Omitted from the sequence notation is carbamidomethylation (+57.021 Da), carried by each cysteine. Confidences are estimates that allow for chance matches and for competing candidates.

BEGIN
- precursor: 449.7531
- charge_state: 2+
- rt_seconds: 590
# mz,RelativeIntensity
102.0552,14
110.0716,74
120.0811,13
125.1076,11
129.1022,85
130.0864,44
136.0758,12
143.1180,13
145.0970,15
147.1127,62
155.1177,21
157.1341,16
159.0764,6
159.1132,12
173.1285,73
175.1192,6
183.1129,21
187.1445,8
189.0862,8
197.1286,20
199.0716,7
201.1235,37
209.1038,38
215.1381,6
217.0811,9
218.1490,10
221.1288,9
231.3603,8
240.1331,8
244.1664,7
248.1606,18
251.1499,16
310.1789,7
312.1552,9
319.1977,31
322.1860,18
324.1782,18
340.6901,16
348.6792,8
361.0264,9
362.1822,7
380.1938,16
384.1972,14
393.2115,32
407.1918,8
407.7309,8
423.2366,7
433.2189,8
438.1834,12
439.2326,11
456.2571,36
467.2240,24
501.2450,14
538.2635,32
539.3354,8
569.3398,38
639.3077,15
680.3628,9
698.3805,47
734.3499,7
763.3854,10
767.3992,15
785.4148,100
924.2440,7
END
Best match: LSELHATK [99%]
Theoretical neutral mass: 897.4920 Da | Error: -0.4 ppm | Share of listed intensity explained: 70% | Cleavages seen: 7 of 7 | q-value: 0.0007 | Order not fixed by the main ion series: none
Annotated peaks: 147.11 [y1], 248.16 [y2], 319.20 [y3], 456.26 [y4], 569.34 [y5], 698.38 [y6], 785.41 [y7], 393.21 [y7^2+], 201.12 [b2], 129.10 [y1-18], 130.09 [y1-17], 439.23 [y4-17], 340.69 [y6-18^2+], 767.40 [y7-18], 183.11 [b2-18], 312.16 [b3-18], 173.13 [a2], 189.09 [int. SE-28], 199.07 [int. SE-18], 209.10 [int. HA], 217.08 [int. SE], 251.15 [int. LH], 322.19 [int. LHA], 362.18 [int. ELH-18], 380.19 [int. ELH], 423.24 [int. LHAT], 467.22 [int. SELH], 102.06 [imm. E], 110.07 [imm. H]

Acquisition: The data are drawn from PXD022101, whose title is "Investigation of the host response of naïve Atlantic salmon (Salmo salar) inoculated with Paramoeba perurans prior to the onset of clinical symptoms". Species sampled: Salmo salar. Recorded for this sample: material: blood serum. The protease used was trypsin. MS2 spectra: HCD, acquired on Q Exactive.